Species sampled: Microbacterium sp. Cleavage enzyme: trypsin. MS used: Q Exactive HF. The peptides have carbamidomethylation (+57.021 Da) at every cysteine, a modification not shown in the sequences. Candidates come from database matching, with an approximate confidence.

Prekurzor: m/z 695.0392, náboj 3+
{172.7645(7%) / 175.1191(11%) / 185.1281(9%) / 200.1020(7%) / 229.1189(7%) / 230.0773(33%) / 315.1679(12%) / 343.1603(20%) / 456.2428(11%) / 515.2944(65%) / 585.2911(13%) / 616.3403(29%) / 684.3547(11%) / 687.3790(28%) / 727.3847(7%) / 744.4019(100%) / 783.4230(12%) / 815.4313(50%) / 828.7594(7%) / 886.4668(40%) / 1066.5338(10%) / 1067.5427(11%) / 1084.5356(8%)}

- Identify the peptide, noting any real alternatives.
  #1 N(+0.98)GGLLEVVEATIAAGATPATAR [98%]

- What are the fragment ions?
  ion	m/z
y1	175.1191
internal IA	185.1281
internal AAG	200.1020
internal EV	229.1189
b3	230.0773
a4	315.1679
b4	343.1603
b5	456.2428
y5	515.2944
b6	585.2911
y6	616.3403
b7	684.3547
y7	687.3790
y8-NH3	727.3847
y8	744.4019
b8	783.4230
y9	815.4313
y10	886.4668
b11-H2O	1066.5338
b11-NH3	1067.5427
b11	1084.5356